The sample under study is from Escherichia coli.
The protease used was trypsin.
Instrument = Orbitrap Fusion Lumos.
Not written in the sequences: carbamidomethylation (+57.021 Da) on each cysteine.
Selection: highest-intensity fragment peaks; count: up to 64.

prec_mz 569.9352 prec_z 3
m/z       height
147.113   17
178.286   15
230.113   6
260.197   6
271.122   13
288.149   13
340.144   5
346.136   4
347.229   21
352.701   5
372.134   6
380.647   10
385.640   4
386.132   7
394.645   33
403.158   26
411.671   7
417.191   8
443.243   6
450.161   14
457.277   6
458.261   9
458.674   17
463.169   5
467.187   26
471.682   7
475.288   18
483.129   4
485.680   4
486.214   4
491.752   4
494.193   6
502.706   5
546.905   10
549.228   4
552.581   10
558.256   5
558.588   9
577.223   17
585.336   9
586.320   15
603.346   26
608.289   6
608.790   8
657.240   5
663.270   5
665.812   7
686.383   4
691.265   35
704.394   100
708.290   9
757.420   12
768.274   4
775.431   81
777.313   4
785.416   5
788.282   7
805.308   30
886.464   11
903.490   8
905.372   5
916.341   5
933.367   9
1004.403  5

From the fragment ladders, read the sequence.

With m/z 569.9352 and charge 3+, the precursor has a neutral mass of 1706.784 Da.

y series, read from the C-terminus, starting from water plus a proton (19.018):
y1 147.113: +128.095 = K
y2 260.197: +113.084 = L/I
y3 347.229: +87.032 = S
y4 475.288: +128.059 = Q
y5 603.346: +128.058 = Q
y6 704.394: +101.048 = T
y7 775.431: +71.037 = A
y8 903.490: +128.059 = Q
From the last y ion to the whole peptide (MH+): 804.30 = a gap that this step does not resolve

Start at 1.007 (a proton) and follow the b series from the N-terminus:
b2 288.149: +287.142 = a gap, perhaps M + R, or T + W
b3 417.191: +129.042 = E
b4 577.223: +160.032 = C(+57.02)
b5 691.265: +114.042 = N
b6 805.308: +114.043 = N
b7 933.367: +128.059 = Q
b8 1004.403: +71.036 = A

Sequence with mass gaps: [gap 287.142]ECNNQATQQSLK. Mass does not tell L from I, so L stands for either.

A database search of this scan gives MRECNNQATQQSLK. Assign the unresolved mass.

287.142 Da is MR, whose residues add up to 287.142.
Total: 1706.783 Da calculated, 1706.784 Da from the precursor.

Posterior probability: 0.99
Peak annotations:
| m/z | ion |
|---|---|
| 147.113 | y1 |
| 230.113 | internal-TQ |
| 260.197 | y2 |
| 271.122 | b2-NH3 |
| 288.149 | b2 |
| 346.136 | b5++ |
| 347.229 | y3 |
| 352.701 | y6++ |
| 394.645 | b6-NH3++ |
| 403.158 | b6++ |
| 417.191 | b3 |
| 443.243 | y8-H2O++ |
| 457.277 | y4-H2O |
| 458.261 | y4-NH3 |
| 458.674 | b7-NH3++ |
| 467.187 | b7++ |
| 475.288 | y4 |
| 494.193 | b8-NH3++ |
| 502.706 | b8++ |
| 549.228 | a4 |
| 577.223 | b4 |
| 585.336 | y5-H2O |
| 586.320 | y5-NH3 |
| 603.346 | y5 |
| 663.270 | a5 |
| 686.383 | y6-H2O |
| 691.265 | b5 |
| 704.394 | y6 |
| 757.420 | y7-H2O |
| 775.431 | y7 |
| 777.313 | a6 |
| 788.282 | b6-NH3 |
| 805.308 | b6 |
| 886.464 | y8-NH3 |
| 903.490 | y8 |
| 905.372 | a7 |
| 916.341 | b7-NH3 |
| 933.367 | b7 |
| 1004.403 | b8 |